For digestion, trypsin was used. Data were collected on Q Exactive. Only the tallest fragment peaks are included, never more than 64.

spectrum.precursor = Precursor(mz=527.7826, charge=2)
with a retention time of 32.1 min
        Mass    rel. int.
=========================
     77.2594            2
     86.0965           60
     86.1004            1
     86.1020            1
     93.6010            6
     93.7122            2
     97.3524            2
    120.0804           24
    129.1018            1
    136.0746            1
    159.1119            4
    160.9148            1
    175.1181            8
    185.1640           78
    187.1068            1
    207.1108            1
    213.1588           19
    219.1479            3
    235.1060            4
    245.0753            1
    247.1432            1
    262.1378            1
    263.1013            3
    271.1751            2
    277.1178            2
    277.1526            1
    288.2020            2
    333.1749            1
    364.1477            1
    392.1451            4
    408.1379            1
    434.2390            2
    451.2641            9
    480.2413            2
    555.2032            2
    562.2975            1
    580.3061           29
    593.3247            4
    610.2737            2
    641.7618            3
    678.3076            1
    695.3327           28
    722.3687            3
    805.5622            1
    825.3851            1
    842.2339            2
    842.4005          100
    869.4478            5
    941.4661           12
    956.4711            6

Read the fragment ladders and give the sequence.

The precursor sits at m/z 527.7826 with charge 2+, so the neutral mass is 1053.551 Da.

y ions, from the C-terminus, starting at water plus a proton (19.018):
y1 175.1181: +156.1003 = R
y2 288.2020: +113.0839 = L/I
y3 451.2641: +163.0621 = Y
y4 580.3061: +129.0420 = E
y5 695.3327: +115.0266 = D
y6 842.4005: +147.0678 = F
y7 941.4661: +99.0656 = V
End of the y ladder to MH+: 113.09 = L/I

Assigned peptide LVFDEYLR, theoretical mass 1053.549 Da. Caveat: nothing in these steps tells L from I.

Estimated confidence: 0.99
Labelled peaks: 86.0965 = L/I immonium, 120.0804 = F immonium, 136.0746 = Y immonium, 175.1181 = y1, 185.1640 = a2, 213.1588 = b2, 219.1479 = int(VF-CO), 235.1060 = int(FD-CO), 245.0753 = int(DE), 247.1432 = int(VF), 263.1013 = int(FD), 271.1751 = y2-NH3, 277.1526 = int(YL), 288.2020 = y2, 392.1451 = int(FDE), 408.1379 = int(DEY), 434.2390 = y3-NH3, 451.2641 = y3, 555.2032 = int(FDEY), 562.2975 = y4-H2O, 580.3061 = y4, 678.3076 = y5-NH3, 695.3327 = y5, 842.4005 = y6, 941.4661 = y7
Probable co-eluting peptide: VSFELFADK, 2+, precursor 528.27. Ions: 187.1068 = b2, 262.1378 = y2, 333.1749 = y3, 480.2413 = y4, 593.3247 = y5, 722.3687 = y6, 956.4711 = y8